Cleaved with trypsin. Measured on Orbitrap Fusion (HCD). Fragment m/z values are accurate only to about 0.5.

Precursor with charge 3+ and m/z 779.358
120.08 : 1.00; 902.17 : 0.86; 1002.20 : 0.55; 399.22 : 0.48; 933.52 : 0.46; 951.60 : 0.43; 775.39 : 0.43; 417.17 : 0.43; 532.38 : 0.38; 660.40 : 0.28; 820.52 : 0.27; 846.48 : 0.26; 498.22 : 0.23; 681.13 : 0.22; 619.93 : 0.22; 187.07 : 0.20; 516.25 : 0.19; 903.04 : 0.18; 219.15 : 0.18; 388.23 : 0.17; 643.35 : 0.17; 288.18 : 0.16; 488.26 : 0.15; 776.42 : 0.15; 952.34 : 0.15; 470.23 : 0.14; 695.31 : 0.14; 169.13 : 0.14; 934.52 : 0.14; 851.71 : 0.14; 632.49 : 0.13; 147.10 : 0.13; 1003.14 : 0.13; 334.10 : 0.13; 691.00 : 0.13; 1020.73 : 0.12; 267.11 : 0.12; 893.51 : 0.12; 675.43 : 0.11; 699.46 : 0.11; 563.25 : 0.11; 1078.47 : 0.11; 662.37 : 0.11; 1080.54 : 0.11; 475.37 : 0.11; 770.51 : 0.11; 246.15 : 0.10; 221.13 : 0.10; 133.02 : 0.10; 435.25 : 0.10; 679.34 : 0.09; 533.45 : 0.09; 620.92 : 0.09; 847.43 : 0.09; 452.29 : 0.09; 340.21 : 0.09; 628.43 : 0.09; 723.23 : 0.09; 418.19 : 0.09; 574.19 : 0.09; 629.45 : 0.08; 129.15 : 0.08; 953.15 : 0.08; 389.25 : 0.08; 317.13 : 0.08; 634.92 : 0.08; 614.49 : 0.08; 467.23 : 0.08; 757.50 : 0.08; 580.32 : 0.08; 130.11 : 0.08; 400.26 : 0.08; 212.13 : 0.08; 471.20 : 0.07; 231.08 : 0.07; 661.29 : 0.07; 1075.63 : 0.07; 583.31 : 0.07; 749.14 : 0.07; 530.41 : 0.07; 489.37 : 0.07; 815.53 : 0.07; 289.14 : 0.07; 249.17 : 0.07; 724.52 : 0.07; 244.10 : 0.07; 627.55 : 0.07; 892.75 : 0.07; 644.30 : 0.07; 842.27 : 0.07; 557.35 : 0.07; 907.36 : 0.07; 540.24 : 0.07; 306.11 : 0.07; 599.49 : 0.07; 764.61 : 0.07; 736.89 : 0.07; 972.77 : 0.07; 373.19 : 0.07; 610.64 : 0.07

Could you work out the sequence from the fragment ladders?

The 3+ precursor at m/z 779.358 corresponds to a neutral mass of 2335.052 Da.

y series, C-terminal end first, starting from the mass of water plus a proton (19.018):
y1 147.10: +128.08 = K/Q
y2 246.15: +99.05 = V
y4 388.23: +142.08 = perhaps A + A
y5 475.37: +87.14 = S
y6 532.38: +57.01 = G
y7 660.40: +128.02 = K/Q
y8 775.39: +114.99 = D
y9 846.48: +71.09 = A
y10 933.52: +87.04 = S
y11 1080.54: +147.02 = F
Gap from the last y ion to MH+: 1255.52 = an unread stretch

The b series goes from the N-terminus, and its starting value is a proton (1.007):
b ion 187.07: +186.06 = a gap consistent with W, or A + D, or E + G, or S + V
b ion 334.10: +147.03 = F
b ion 435.25: +101.15 = T

Joining the ladders at b 435.25 and y 1080.54: 821.28 = an unread stretch

From these steps alone: <186.06>FT<821.28>FSAD(K/Q)GS<142.08>V(K/Q).

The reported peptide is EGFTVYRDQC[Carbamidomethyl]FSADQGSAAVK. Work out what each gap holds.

EG weighs 186.064, for the gap of 186.06.
VYRDQC[Carbamidomethyl] weighs 821.349, for the gap of 821.28.
AA weighs 142.074, for the gap of 142.08.
Calculated mass 2335.054 Da; observed 2335.052 Da.

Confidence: near certain, 99%
Matched peaks:
147.10 y1
246.15 y2
388.23 y4
475.37 y5
532.38 y6
660.40 y7
775.39 y8
846.48 y9
933.52 y10
467.23 y10++
1080.54 y11
820.52 y15++
902.17 y16++
951.60 y17++
1002.20 y18++
1075.63 y19++
187.07 b2
334.10 b3
435.25 b4
129.15 y1-H2O
643.35 y7-NH3
757.50 y8-H2O
169.13 b2-H2O
417.17 b4-H2O
516.25 b5-H2O
679.34 b6-H2O
619.93 b10-H2O++
736.89 b12-H2O++
306.11 a3
317.13 y3 or b3-NH3
120.08 immonium F
418.19 b4-H2O iso1
533.45 y6 iso1
644.30 y7-NH3 iso1
661.29 y7 iso1
776.42 y8 iso1
847.43 y9 iso1
934.52 y10 iso1